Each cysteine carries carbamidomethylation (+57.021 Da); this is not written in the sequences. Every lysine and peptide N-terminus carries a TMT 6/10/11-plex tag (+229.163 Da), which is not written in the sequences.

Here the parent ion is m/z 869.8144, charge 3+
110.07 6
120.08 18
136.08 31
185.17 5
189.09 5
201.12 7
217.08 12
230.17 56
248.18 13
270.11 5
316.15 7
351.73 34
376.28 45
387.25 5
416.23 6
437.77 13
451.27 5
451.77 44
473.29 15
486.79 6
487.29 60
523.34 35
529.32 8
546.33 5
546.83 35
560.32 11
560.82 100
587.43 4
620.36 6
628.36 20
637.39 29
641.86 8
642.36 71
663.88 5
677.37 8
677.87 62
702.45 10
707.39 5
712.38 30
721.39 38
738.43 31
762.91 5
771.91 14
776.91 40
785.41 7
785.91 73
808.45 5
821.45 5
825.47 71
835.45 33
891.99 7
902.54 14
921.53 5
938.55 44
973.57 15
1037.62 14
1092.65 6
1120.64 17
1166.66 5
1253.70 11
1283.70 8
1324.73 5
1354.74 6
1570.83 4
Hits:
#1 KDAEAFYASEVLSTNFK (99%)
Cleavages seen: 16 of 16
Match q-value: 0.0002
Measured neutral mass: 2606.421 Da
Order not fixed by the main ion series: none
Peak identities:
110.07 6 ?
120.08 18 F immonium
136.08 31 Y immonium
185.17 5 ?
189.09 5 internal-ST
201.12 7 internal-LS
217.08 12 internal-SE
230.17 56 intact tag
248.18 13 ?
270.11 5 ?
316.15 7 internal-SEV
351.73 34 b(2)(2+)
376.28 45 y(1)
387.25 5 b(3)(2+)
416.23 6 ?
437.77 13 ?
451.27 5 ?
451.77 44 b(4)(2+)
473.29 15 ?
486.79 6 ?
487.29 60 b(5)(2+)
523.34 35 y(2)
529.32 8 ?
546.33 5 ?
546.83 35 ?
560.32 11 ?
560.82 100 b(6)(2+)
587.43 4 b(1)
620.36 6 y(3)-NH3
628.36 20 ?
637.39 29 y(3)
641.86 8 ?
642.36 71 b(7)(2+)
663.88 5 ?
677.37 8 ?
677.87 62 b(8)(2+)
702.45 10 b(2)
707.39 5 ?
712.38 30 b(9)-H2O(2+)
721.39 38 b(9)(2+)
738.43 31 y(4)
762.91 5 ?
771.91 14 ?
776.91 40 b(10)-H2O(2+)
785.41 7 ?
785.91 73 b(10)(2+)
808.45 5 y(5)-NH3
821.45 5 ?
825.47 71 y(5)
835.45 33 b(11)(2+)
891.99 7 b(12)(2+)
902.54 14 b(4)
921.53 5 y(6)-NH3
938.55 44 y(6)
973.57 15 b(5)
1037.62 14 y(7)
1092.65 6 a(6)
1120.64 17 b(6)
1166.66 5 y(8)
1253.70 11 y(9)
1283.70 8 b(7)
1324.73 5 y(10)
1354.74 6 b(8)
1570.83 4 b(10)

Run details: Organism of origin: Bos taurus. Sample details: material: serum. Proteolytic enzyme: trypsin. Measurements were performed with Q Exactive as the instrument.